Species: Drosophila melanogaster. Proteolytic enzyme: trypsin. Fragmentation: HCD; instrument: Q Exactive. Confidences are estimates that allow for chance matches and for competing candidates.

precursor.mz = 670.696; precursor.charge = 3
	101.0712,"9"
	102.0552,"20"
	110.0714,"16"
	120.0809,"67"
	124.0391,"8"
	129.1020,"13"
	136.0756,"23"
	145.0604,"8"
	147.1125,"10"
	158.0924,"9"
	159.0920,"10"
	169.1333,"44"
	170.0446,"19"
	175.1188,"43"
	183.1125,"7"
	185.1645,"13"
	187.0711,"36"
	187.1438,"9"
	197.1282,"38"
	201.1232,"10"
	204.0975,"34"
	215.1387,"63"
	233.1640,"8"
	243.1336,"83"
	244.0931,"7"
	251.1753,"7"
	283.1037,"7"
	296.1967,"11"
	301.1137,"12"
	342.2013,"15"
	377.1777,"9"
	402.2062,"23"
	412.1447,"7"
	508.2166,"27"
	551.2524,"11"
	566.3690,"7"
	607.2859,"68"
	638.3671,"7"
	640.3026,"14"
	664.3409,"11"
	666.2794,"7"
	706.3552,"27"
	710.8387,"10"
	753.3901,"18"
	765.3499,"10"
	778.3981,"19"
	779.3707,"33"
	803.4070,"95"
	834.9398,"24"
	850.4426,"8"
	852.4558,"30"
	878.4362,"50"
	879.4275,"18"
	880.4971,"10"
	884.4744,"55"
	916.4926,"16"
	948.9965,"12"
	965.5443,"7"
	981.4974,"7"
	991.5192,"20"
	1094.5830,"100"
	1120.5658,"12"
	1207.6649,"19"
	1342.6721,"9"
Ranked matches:
1) LEVLGRPDVDIPVVMSDR 0.99
Modified residues: none
Elemental formula: C87H148N24O28S
Source protein: RE59232p (CG7477, Q9VEG8)
Protein positions: 8-25
Taxon: Drosophila melanogaster
Measured neutral mass: 2009.066 Da
Peak identities:
| m/z | ion |
|---|---|
| 102.0552 | imm. E |
| 158.0924 | y1-NH3 |
| 169.1333 | int(PV-CO) |
| 175.1188 | y1 |
| 197.1282 | int(PV) |
| 215.1387 | a2 |
| 243.1336 | b2 |
| 296.1967 | int(PVV) |
| 342.2013 | b3 |
| 377.1777 | y3 |
| 402.2062 | y7++ |
| 508.2166 | y4 |
| 607.2859 | y5 |
| 706.3552 | y6 |
| 778.3981 | y14++ |
| 803.4070 | y7 |
| 834.9398 | y15++ |
| 852.4558 | b16-NH3++ |
| 884.4744 | y16++ |
| 916.4926 | y8 |
| 948.9965 | y17++ |
| 1094.5830 | b10 |
| 1207.6649 | b11 |
| 1342.6721 | y12 |